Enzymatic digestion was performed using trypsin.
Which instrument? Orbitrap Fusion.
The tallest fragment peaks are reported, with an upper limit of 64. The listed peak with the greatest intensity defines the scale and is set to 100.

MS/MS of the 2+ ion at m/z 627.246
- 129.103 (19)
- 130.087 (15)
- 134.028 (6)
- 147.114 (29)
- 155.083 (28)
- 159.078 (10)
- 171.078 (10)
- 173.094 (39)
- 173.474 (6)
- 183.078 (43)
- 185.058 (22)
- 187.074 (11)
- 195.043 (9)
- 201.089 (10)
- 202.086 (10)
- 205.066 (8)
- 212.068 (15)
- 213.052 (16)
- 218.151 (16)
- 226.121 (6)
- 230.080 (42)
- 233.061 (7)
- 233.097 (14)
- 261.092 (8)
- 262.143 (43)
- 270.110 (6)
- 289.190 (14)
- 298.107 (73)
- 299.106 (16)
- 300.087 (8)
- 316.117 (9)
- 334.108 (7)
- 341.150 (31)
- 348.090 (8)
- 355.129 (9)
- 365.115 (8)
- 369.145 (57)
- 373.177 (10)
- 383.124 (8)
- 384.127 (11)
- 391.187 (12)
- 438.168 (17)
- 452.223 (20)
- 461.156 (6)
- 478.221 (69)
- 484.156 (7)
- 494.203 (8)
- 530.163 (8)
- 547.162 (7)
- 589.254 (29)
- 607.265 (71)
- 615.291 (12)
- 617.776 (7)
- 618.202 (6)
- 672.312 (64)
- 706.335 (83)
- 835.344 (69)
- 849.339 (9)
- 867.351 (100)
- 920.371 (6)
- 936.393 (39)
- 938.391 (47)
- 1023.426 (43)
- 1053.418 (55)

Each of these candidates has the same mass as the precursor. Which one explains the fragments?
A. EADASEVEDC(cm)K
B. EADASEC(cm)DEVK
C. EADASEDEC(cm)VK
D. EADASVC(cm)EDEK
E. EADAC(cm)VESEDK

EADAC(cm)VESEDK, option E. Count the b and y ions that match: 6 for A, 6 for B, 6 for C, 7 for D and 11 for E.

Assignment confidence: near certain
Matched peaks: 867.351 = y(7); 706.335 = y(6); 298.107 = b(3)-H2O; 607.265 = y(5); 478.221 = y(4); 369.145 = b(4)-H2O; 1053.418 = y(9); 938.391 = y(8); 183.078 = b(2)-H2O; 262.143 = y(2); 173.094 = a(2); 147.114 = y(1); 589.254 = y(5)-H2O; 129.103 = y(1)-H2O; 130.087 = y(1)-NH3; 233.097 = internal-C(cm)V-CO; 391.187 = y(3); 187.074 = internal-AD; 201.089 = b(2); 159.078 = internal-AD-CO; 373.177 = y(3)-H2O; 849.339 = y(7)-H2O; 316.117 = b(3); 261.092 = internal-C(cm)V; 348.090 = internal-DAC(cm); 205.066 = internal-AC(cm)-CO; 530.163 = b(5)-H2O; 233.061 = internal-AC(cm); 461.156 = internal-ESED; 920.371 = y(8)-H2O